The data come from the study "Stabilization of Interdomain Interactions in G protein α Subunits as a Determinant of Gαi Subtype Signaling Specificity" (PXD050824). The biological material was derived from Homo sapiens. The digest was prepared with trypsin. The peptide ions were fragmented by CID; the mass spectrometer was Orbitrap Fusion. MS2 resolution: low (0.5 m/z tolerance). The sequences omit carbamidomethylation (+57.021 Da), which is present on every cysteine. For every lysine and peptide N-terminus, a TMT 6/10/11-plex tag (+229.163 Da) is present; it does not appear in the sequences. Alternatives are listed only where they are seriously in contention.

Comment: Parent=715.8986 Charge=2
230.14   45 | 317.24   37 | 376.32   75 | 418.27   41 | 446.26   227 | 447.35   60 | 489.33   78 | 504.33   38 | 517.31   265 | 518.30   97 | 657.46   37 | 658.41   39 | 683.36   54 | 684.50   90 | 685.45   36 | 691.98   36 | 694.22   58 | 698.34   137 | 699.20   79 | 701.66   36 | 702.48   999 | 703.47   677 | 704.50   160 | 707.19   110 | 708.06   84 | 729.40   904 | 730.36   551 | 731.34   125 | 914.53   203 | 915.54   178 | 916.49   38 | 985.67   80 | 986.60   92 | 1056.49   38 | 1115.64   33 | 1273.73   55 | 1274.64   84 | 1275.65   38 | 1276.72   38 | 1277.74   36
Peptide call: SEAPDPTQK, 0.99
PTMs: only the fixed ones
Matched intensity: 63%
Backbone bonds with an ion: 6 of 8
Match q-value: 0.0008
Measured neutral mass: 1429.783 Da
Peak annotations:
b1+ 317.24
y1+ 376.32
a2+ 418.27
b2+ 446.26
b2+ 13C 447.35
a3+ 489.33
y2+ 504.33
b3+ 517.31
b3+ 13C 518.30
y4-H2O+ 684.50
y4+ 702.48
precursor-H2O++ 707.19
b5+ 729.40
b5+ 13C 730.36
y6+ 914.53
y7+ 985.67